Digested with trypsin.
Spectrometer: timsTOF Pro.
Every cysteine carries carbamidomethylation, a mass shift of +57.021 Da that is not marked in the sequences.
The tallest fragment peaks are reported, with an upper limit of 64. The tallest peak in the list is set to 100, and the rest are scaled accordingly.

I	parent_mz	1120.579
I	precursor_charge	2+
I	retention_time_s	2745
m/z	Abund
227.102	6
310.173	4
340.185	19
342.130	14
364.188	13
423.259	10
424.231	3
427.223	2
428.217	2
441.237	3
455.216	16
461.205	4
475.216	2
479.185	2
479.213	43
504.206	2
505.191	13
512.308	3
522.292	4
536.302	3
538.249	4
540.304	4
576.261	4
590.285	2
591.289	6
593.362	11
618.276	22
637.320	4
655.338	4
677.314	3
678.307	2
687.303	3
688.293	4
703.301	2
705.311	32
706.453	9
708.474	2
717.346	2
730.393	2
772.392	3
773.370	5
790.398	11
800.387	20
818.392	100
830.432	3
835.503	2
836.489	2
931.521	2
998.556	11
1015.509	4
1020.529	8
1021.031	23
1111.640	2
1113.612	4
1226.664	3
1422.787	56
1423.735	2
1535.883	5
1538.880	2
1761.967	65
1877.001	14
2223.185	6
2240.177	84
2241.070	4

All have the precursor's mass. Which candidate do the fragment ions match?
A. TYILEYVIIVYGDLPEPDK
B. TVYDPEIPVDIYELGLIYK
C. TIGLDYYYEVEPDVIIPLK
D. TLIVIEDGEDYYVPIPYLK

B = TVYDPEIPVDIYELGLIYK. Series b and y, matched ions: 0 for A, 18 for B, 1 for C and 1 for D.

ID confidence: high
Interpreted peaks: 310.173 y2 | 423.259 y3 | 593.362 y5 | 706.453 y6 | 835.503 y7 | 998.556 y8 | 1111.640 y9 | 1226.664 y10 | 1422.787 y12 | 1535.883 y13 | 1761.967 y15 | 1877.001 y16 | 1020.529 y17++ | 364.188 b3 | 479.213 b4 | 576.261 b5 | 705.311 b6 | 818.392 b7 | 461.205 b4-H2O | 687.303 b6-H2O | 800.387 b7-H2O | 677.314 a6 | 790.398 a7 | 2240.177 precursor | 227.102 internal PE | 340.185 internal PEI | 342.130 internal DPE | 455.216 internal DPEI | 475.216 internal VYDP | 505.191 internal YDPE | 717.346 internal PVDIYE